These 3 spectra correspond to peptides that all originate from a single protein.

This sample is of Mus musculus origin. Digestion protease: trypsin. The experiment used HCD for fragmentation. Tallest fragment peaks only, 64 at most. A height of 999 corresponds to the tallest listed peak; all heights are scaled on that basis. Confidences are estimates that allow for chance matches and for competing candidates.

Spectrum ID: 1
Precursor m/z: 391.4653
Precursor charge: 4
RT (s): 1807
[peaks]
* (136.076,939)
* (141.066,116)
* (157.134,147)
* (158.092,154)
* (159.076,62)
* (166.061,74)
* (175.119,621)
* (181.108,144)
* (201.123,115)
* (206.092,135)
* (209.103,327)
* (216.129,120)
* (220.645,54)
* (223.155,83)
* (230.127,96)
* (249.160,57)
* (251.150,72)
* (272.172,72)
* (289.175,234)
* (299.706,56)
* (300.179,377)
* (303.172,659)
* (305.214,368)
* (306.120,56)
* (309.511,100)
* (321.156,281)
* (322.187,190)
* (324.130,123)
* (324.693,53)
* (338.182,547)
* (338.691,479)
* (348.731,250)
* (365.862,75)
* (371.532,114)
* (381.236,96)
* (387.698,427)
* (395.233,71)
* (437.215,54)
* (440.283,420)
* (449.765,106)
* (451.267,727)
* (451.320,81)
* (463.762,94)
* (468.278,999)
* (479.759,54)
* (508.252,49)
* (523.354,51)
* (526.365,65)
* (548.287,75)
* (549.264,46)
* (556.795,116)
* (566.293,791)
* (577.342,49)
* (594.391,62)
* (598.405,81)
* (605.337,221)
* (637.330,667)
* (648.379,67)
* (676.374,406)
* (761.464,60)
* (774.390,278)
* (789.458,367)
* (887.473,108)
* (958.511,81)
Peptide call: (+304.21)-YHAIHADIYR, near certain
Fragment ions:
- imm. Y, 136.08
- y1-NH3+, 158.09
- y1+, 175.12
- int. HA-CO, 181.11
- int. HA, 209.10
- int. IH-CO, 223.16
- int. IH, 251.15
- b2++, 303.17
- tag ion, 305.21
- b5+++, 309.51
- y2-NH3+, 321.16
- int. HAI, 322.19
- int. HAD, 324.13
- y2+, 338.18
- b3++, 338.69
- y9+++, 365.86
- b7+++, 371.53
- y6++, 387.70
- b4++, 395.23
- int. IHAD, 437.22
- a1+, 440.28
- y3+, 451.27
- b5++, 463.76
- b1+, 468.28
- y8++, 479.76
- y9++, 548.29
- y4-NH3+, 549.26
- b7++, 556.80
- y4+, 566.29
- a2+, 577.34
- b2+, 605.34
- y5+, 637.33
- a3+, 648.38
- b3+, 676.37
- a4+, 761.46
- y6+, 774.39
- b4+, 789.46
- y7+, 887.47
- y8+, 958.51

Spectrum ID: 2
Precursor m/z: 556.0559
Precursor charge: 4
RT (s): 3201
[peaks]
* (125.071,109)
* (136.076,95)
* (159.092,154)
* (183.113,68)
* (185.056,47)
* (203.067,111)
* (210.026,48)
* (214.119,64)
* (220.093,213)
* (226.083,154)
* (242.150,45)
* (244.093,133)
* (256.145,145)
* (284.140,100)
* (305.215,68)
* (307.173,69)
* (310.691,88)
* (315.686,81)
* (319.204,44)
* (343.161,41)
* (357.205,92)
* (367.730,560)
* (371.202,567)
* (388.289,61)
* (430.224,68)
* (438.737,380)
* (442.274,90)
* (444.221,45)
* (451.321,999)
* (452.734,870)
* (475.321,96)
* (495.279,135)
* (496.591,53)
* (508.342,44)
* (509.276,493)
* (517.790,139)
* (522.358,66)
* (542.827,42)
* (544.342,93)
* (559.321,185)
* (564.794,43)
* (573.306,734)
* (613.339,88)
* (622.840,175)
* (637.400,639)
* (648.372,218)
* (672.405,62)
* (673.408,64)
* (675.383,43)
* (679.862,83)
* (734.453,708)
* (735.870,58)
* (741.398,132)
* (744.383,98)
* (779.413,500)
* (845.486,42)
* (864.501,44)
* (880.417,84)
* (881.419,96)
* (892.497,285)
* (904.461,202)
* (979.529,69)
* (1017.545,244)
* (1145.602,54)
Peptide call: (+304.21)-HGNQYIQVNEPWK(+304.21), near certain
Fragment ions:
- imm. Y, 136.08
- imm. W, 159.09
- int. VN, 214.12
- int. NE-H2O, 226.08
- int. IQ, 242.15
- int. NE, 244.09
- int. PW-CO, 256.15
- int. PW, 284.14
- tag ion, 305.22
- b3++, 307.17
- y2-NH3++, 310.69
- y2++, 319.20
- int. VNE, 343.16
- y3++, 367.73
- b4++, 371.20
- b1+, 442.27
- b5-NH3++, 444.22
- y1+, 451.32
- b5++, 452.73
- b6++, 509.28
- b7-NH3++, 564.79
- b7++, 573.31
- b3+, 613.34
- b8++, 622.84
- y2+, 637.40
- b9++, 679.86
- y3+, 734.45
- b10-NH3++, 735.87
- b4+, 741.40
- b10++, 744.38
- y4-H2O+, 845.49
- b5+, 904.46
- b6+, 1017.55
- b7+, 1145.60

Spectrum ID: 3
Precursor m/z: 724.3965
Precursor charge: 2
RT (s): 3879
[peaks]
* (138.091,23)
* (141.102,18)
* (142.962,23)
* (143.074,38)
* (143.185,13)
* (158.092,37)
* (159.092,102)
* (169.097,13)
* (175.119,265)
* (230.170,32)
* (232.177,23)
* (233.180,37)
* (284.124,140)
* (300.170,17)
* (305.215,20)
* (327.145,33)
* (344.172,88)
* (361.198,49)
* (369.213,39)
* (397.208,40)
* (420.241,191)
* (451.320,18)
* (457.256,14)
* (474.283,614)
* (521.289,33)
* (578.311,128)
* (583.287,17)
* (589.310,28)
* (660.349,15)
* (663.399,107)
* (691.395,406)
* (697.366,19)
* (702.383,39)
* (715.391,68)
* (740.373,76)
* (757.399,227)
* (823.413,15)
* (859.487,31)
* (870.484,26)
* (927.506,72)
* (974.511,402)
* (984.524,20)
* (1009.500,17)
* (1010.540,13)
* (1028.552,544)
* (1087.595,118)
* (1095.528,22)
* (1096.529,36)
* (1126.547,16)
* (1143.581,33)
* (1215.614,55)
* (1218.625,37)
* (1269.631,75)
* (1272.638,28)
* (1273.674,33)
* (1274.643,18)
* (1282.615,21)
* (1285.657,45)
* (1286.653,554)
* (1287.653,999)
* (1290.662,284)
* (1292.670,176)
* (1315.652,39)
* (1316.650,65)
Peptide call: (+304.21)-DTGIPADIWR, near certain
Fragment ions:
- int. PA-CO, 141.10
- y1-NH3+, 158.09
- imm. W, 159.09
- int. PA, 169.10
- y1+, 175.12
- int. PAD, 284.12
- int. IW, 300.17
- tag ion, 305.22
- y2-NH3+, 344.17
- y2+, 361.20
- int. TGIP, 369.21
- int. IPAD, 397.21
- b1+, 420.24
- y3-NH3+, 457.26
- y3+, 474.28
- b2+, 521.29
- b3+, 578.31
- int. PADIW, 583.29
- y4+, 589.31
- y5+, 660.35
- a4+, 663.40
- b4+, 691.40
- p-H2O++, 715.39
- y6-NH3+, 740.37
- y6+, 757.40
- b6+, 859.49
- y7+, 870.48
- y8+, 927.51
- b7+, 974.51
- y9-H2O+, 1010.54
- y9+, 1028.55
- b8+, 1087.60
- b9+, 1273.67

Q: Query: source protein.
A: Methionine--tRNA ligase, cytoplasmic (Mars1, Q68FL6).

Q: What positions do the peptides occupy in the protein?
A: YHAIHADIYR (338-347), DTGIPADIWR (611-620), HGNQYIQVNEPWK (716-728).

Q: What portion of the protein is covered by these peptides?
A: covered=33; length=902 residues; coverage=4%